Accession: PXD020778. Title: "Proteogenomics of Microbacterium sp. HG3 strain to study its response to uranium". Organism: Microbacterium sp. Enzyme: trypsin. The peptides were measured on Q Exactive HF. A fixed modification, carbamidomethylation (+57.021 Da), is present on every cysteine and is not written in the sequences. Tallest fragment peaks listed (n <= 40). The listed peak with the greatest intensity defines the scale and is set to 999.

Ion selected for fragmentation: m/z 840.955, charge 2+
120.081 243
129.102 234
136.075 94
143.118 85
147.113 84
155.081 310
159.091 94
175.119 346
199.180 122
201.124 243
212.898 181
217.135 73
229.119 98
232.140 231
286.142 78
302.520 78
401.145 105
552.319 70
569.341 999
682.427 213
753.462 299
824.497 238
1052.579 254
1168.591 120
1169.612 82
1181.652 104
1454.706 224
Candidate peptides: {"GVETLEDLAAIPPTVR": 0.90}
Elemental formula: C74H125N19O25
Calculated monoisotopic mass: 1679.9094 Da
Matched intensity: 55%
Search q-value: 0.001
Protein match: ABC transporter ATP-binding protein (MLI01_17740, A0A4Y4B7W5)
Residues: 279-294
Order not shown by the fragments: G1-E3, T4-L5, E6-L8, P12-V15
Interpreted peaks:
mz,ion
175.119,y_1
569.341,y_5
682.427,y_6
753.462,y_7
824.497,y_8
1181.652,y_11
286.142,b_3
552.319,y_5-NH3
129.102,a_2
201.124,TV internal
229.119,VE internal